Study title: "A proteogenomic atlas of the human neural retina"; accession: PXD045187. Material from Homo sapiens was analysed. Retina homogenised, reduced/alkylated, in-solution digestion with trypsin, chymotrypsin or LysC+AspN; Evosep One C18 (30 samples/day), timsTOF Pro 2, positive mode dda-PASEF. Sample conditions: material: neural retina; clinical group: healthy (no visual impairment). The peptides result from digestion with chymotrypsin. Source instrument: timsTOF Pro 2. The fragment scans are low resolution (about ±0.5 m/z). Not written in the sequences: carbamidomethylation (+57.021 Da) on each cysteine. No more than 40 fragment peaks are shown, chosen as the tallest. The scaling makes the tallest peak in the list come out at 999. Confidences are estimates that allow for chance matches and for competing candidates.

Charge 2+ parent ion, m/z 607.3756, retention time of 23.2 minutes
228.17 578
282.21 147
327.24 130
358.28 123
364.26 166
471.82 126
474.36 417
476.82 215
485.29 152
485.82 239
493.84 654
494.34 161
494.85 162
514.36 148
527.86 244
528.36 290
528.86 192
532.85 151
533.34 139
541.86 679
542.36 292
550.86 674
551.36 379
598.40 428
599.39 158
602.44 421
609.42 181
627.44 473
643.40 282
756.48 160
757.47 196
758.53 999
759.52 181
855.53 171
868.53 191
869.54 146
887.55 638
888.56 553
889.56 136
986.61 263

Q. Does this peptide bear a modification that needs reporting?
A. No, none.

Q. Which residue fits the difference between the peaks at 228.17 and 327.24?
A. The gap amounts to 99.07; the matching residue is valine (V) at residue mass 99.07.

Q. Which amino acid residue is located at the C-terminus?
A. L/I, leucine or isoleucine.

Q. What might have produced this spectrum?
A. {"LNVEGVKKTIL": "99%"}

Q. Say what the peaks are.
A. 474.36 -> y4, 602.44 -> y5, 758.53 -> y7, 887.55 -> y8, 986.61 -> y9, 493.84 -> y9^2+, 550.86 -> y10^2+, 228.17 -> b2, 327.24 -> b3, 868.53 -> b8, 541.86 -> b10^2+ or y10-H2O^2+, 598.40 -> parent-H2O^2+, 759.52 -> y7 13C

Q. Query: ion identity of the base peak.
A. The identity of the m/z 758.53 peak is y7: the last 7 residues (GVKKTIL), charge 1+.

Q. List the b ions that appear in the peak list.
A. b2, b3 and b8.